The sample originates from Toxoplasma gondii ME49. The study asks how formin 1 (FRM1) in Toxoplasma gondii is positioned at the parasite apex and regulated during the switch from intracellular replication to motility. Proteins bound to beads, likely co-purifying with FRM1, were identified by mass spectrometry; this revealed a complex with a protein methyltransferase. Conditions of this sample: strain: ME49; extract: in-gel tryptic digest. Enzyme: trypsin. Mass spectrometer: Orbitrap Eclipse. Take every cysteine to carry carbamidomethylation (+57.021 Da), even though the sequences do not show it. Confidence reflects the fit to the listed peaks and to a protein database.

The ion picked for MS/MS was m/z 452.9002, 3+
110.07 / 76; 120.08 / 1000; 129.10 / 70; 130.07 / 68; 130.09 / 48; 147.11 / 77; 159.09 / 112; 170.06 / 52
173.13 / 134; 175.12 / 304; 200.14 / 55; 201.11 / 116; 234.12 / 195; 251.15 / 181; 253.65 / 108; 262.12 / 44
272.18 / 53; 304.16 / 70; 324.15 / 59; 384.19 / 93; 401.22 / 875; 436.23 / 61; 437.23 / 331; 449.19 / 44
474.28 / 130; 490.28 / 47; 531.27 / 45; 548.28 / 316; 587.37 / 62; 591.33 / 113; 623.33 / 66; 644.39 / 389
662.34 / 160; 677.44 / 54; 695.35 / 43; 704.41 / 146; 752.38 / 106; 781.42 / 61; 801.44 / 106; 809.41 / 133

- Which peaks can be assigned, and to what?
  110.07 = imm. H; 120.08 = imm. F; 159.09 = imm. W; 175.12 = y(1); 201.11 = y(3)++; 251.15 = b(2); 304.16 = y(2); 324.15 = internal HW; 384.19 = y(3)-NH3; 401.22 = y(3); 437.23 = b(3); 548.28 = y(4); 662.34 = b(6); 695.35 = y(5); 752.38 = y(6); 781.42 = a(7); 809.41 = b(7)

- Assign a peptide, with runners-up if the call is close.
  IHWPAGFFPER (confident)

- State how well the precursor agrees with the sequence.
  The theoretical value, m/z 452.8998, yields a relative error of +0.9 ppm.

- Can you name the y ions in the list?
  y1, y2, y3, y4, y5 and y6.